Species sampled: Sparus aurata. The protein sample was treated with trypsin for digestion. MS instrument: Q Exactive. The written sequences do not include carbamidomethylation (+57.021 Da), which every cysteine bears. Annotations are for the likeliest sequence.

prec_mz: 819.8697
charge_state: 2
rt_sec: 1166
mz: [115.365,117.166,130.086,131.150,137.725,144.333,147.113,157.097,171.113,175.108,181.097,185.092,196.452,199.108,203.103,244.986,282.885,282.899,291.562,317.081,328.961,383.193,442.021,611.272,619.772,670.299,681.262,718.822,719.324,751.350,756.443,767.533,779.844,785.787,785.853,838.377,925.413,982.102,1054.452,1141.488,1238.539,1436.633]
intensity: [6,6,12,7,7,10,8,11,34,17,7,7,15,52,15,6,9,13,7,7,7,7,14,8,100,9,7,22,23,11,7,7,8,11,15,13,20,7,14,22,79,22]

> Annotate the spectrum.
y1 +K at 147.113 | y7 at 751.350 | y8 +S at 838.377 | y9 +S at 925.413 | y10 +E at 1054.452 | y11 +S at 1141.488 | y12 +P at 1238.539 | y12++ at 619.772 | y13++ +T at 670.299 | y14 +P at 1436.633 | y14++ at 718.822 | b2 +TT at 203.103 | y1-NH3 at 130.086 | b2-H2O at 185.092 | b4-H2O at 383.193 | a2 at 175.108 | TP-CO internal at 171.113 | TP-H2O internal at 181.097 | TP internal at 199.108 | y14++ isotope at 719.324

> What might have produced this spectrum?
TTPTPSESSSTTEGEK
How sure: high, 99%
Other contenders: none

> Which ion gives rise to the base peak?
m/z 619.772, ion y12++, the last 12 residues (PSESSSTTEGEK), charge 2+.